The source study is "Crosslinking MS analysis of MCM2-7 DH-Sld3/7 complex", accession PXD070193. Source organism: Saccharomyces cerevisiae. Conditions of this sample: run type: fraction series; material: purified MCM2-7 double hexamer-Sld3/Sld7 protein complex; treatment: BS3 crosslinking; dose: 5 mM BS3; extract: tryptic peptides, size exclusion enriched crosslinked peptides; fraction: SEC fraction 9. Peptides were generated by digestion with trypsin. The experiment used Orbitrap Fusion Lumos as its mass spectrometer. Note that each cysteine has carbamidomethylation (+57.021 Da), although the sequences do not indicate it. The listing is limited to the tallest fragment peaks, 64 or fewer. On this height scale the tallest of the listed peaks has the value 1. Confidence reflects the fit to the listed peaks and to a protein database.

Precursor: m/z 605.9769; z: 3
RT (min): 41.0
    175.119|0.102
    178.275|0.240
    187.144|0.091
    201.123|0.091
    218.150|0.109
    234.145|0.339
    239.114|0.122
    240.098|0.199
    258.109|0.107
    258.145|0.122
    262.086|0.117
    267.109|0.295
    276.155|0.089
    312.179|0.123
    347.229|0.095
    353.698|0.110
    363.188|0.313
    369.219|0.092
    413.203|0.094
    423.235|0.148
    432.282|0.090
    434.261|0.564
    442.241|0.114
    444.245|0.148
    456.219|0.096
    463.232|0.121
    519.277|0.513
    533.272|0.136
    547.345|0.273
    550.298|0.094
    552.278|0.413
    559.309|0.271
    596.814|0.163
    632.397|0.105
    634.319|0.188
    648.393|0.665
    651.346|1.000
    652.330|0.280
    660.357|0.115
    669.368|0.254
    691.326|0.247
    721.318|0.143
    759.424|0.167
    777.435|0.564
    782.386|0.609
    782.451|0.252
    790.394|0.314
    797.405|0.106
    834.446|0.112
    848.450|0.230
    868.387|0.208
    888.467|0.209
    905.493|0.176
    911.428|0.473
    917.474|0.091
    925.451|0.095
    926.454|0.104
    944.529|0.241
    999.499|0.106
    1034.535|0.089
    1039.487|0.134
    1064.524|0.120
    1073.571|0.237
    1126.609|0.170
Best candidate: TAIHEVMEQQ(deam)TISISK, probability 99%
Elemental formula: C77H130N20O28S
Calculated monoisotopic mass: 1814.9084 Da
Share of listed intensity explained: 51%
Protein: DNA replication licensing factor MCM7 (MCM7, P38132)
Organism: Saccharomyces cerevisiae
Marked peaks: 201.123 int. IS, 234.145 y2, 239.114 int. HE-CO, 240.098 int. EQ-H2O, 258.109 int. EQ, 267.109 int. HE, 347.229 y3, 423.235 b4, 434.261 y4, 444.245 y8-H2O++, 456.219 b8++, 547.345 y5, 552.278 b5, 648.393 y6, 651.346 b6, 759.424 y7-H2O, 777.435 y7, 782.386 b7, 888.467 y8-NH3, 905.493 y8, 911.428 b8, 1034.535 y9, 1039.487 b9